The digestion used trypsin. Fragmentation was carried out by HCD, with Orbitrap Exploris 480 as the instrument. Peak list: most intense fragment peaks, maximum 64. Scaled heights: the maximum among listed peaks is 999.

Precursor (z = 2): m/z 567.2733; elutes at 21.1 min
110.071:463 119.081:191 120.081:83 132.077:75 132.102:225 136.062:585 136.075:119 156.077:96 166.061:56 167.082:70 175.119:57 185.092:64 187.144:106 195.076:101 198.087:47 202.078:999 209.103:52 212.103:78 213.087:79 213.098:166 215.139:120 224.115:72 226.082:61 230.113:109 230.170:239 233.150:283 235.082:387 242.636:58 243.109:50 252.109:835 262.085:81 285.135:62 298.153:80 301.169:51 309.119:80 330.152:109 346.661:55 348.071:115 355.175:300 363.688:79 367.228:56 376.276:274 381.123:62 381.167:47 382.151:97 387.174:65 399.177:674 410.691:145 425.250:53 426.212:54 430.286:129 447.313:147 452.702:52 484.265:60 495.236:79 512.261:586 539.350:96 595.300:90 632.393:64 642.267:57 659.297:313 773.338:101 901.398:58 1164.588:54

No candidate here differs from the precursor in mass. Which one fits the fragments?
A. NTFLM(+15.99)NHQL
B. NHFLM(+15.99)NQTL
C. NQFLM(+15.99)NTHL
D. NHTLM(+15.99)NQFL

NHFLM(+15.99)NQTL, option B.

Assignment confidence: 99%
Assignments: 110.071: immonium H | 120.081: immonium F | 132.102: y1 | 212.103: QT-H2O internal | 215.139: y2-H2O | 224.115: a2 | 230.113: QT internal | 233.150: y2 | 235.082: b2-NH3 | 243.109: NQ internal | 252.109: b2 | 262.085: M(+15.99)N internal | 285.135: HF internal | 330.152: b5²⁺ | 381.167: b3-H2O | 382.151: b3-NH3 | 387.174: b6²⁺ | 399.177: b3 | 484.265: a4 | 495.236: b4-NH3 | 512.261: b4 | 595.300: b5-CH4SO | 642.267: b5-NH3 | 659.297: b5 | 773.338: b6 | 901.398: b7